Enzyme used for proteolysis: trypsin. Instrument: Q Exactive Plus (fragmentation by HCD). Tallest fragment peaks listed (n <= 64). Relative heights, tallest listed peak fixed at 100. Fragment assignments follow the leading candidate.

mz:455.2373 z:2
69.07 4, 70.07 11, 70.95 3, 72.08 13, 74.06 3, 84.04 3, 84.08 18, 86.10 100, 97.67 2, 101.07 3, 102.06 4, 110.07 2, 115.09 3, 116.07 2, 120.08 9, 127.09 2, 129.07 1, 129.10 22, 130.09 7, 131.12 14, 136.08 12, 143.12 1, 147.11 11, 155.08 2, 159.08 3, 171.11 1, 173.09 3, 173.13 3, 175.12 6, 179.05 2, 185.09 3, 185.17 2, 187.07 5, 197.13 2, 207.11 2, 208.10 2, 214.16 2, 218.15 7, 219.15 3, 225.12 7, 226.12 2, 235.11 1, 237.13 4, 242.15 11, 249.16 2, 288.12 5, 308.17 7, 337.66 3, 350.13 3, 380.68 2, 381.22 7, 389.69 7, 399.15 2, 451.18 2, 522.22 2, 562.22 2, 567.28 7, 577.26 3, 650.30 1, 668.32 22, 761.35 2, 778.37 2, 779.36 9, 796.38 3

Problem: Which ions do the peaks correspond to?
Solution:
147.11,y1 +K
218.15,y2 +A
381.22,y3 +Y
567.28,y5 +GE
668.32,y6 +T
796.38,y7 +Q
242.15,b2 +IQ
129.10,y1-H2O
130.09,y1-NH3
778.37,y7-H2O
779.36,y7-NH3
389.69,y7-H2O²⁺
225.12,b2-NH3
214.16,a2
159.08,int(TG)
187.07,int(GE)
207.11,int(YA-CO)
235.11,int(YA)
288.12,int(TGE)
350.13,int(GEY)
451.18,int(TGEY)
74.06,imm. T
84.04,imm. E-H2O
84.08,imm. K-NH3
86.10,imm. L/I
101.07,imm. Q
102.06,imm. E
136.08,imm. Y

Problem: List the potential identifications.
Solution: IQTGEYAK (0.99)

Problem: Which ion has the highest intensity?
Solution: m/z 86.10 represents imm. L/I, namely the immonium ion of leucine or isoleucine.